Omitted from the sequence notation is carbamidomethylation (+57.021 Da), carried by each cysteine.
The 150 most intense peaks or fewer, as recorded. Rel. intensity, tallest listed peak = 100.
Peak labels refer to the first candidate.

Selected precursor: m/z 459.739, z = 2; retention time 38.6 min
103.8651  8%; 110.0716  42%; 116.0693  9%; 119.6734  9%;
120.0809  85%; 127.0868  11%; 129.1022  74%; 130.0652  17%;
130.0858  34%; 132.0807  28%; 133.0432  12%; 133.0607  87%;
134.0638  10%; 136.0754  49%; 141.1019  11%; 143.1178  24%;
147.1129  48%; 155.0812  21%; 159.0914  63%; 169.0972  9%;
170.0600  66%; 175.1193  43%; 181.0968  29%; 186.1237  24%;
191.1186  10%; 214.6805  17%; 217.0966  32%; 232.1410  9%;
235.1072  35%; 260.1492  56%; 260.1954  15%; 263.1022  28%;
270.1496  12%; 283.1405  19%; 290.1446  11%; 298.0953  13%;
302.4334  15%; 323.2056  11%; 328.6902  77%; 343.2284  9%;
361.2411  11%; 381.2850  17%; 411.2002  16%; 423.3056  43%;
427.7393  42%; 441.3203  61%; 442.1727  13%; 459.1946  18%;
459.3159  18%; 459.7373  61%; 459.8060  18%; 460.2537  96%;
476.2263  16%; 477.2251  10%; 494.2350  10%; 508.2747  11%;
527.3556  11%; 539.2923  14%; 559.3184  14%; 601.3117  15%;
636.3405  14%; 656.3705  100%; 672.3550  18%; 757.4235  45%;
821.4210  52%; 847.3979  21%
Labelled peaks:
147.1129 y1
260.1954 y2
361.2411 y3
508.2747 y4
636.3405 y5
821.4210 y7
155.0812 b2
283.1405 b3
411.2002 b4
129.1022 y1-H2O
130.0858 y1-NH3
343.2284 y3-H2O
757.4235 y7-CH4SO
494.2350 b5-CH4SO
127.0868 a2
427.7393 precursor-CH4SO++
459.7373 precursor++
Match: PGQQM(+15.99)TLK - secure, 99%
Intensity explained: 25%
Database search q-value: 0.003
Protein's organism: Homo sapiens
Precursor neutral mass: 917.463 Da
Termini: one end was not made by the enzyme
Order not shown by the fragments: none

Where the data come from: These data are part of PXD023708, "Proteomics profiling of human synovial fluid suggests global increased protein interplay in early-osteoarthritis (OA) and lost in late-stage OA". The sample was prepared from Homo sapiens. The sample: material: synovial fluid; clinical group: knee osteoarthritis. For digestion, trypsin was used. Recorded with HCD fragmentation (instrument: Q Exactive HF-X).